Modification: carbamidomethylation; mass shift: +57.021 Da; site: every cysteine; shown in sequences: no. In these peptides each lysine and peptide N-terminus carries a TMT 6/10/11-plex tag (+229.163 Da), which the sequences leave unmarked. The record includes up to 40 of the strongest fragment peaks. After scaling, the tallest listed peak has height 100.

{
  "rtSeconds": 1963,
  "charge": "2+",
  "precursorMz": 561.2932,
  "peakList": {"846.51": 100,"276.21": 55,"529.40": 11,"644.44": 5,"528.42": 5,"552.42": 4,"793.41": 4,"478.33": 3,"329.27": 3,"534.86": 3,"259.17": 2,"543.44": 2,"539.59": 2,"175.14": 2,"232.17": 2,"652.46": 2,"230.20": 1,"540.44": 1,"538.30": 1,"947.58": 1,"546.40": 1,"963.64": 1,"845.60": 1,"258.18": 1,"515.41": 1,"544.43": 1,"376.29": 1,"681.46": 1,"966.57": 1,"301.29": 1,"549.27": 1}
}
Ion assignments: 846.51 (b5) | 276.21 (y2) | 644.44 (b3) | 552.42 (parent-H2O++) | 793.41 (y6) | 478.33 (y4) | 329.27 (b1) | 259.17 (y2-NH3) | 947.58 (b6)
First choice: VWESDTR
Confidence: almost certain
Modifications: only the fixed ones
Intensity explained: 80%
Species: Homo sapiens

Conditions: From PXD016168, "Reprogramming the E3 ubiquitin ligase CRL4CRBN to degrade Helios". The sample is from Homo sapiens. Recorded for this sample: run type: fraction series; strain: Jurkat; material: cells; health: T-cell acute lymphoblastic leukemia cell line; time: 4 hours; tmt channels: vehicle (DMSO) x3, ALV1 1 µM, ALV2 1 µM; fraction: 15. Protease for the digest: trypsin. MS instrument: Orbitrap Fusion Lumos | fragmentation: CID. Fragment tolerance: 0.5 m/z.